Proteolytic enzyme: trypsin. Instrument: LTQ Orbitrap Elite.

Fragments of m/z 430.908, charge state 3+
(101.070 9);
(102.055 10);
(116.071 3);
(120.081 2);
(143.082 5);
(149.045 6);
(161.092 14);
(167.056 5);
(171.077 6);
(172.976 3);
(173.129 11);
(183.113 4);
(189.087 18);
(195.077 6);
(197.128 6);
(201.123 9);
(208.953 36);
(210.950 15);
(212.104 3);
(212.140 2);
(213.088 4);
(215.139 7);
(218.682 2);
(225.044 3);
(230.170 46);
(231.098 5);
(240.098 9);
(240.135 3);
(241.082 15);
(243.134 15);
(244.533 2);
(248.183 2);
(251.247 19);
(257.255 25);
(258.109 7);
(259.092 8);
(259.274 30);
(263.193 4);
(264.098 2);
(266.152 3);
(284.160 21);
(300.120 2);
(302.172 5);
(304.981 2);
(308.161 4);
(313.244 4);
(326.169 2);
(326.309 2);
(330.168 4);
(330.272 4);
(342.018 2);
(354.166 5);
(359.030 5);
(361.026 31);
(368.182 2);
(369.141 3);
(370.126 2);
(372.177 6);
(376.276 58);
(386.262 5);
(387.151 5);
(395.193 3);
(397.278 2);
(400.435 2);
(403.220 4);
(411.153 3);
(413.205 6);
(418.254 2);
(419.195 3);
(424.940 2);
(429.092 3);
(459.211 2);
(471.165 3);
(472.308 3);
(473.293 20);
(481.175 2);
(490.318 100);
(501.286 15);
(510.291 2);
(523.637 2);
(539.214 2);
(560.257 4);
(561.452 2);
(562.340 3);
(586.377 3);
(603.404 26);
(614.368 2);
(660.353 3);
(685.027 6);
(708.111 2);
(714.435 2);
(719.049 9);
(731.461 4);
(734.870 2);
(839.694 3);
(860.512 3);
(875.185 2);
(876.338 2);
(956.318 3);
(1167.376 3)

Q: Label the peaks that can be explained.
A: {"376.276": "y1 +K(tmt)", "490.318": "y2 +N", "603.404": "y3 +L", "731.461": "y4 +Q", "860.512": "y5 +E", "189.087": "b2 +TS", "302.172": "b3 +L", "560.257": "b5 +EE", "472.308": "y2-H2O", "473.293": "y2-NH3", "586.377": "y3-NH3", "714.435": "y4-NH3", "171.077": "b2-H2O", "284.160": "b3-H2O", "413.205": "b4-H2O", "161.092": "a2", "330.168": "SLE internal", "354.166": "LEE-H2O internal", "369.141": "EEQ-H2O internal", "372.177": "LEE internal", "387.151": "EEQ internal", "459.211": "SLEE internal", "101.070": "imm(Q)", "102.055": "imm(E)", "230.170": "cleaved tag"}

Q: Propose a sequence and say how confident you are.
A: TSLEEQLNK(tmt) (99%)

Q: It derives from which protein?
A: Actinin alpha (MGAL_10B074205, A0A8B6H3U1), residues 471 to 479.

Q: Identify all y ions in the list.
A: y1, y2, y3, y4 and y5.

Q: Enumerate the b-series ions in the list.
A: b2, b3 and b5.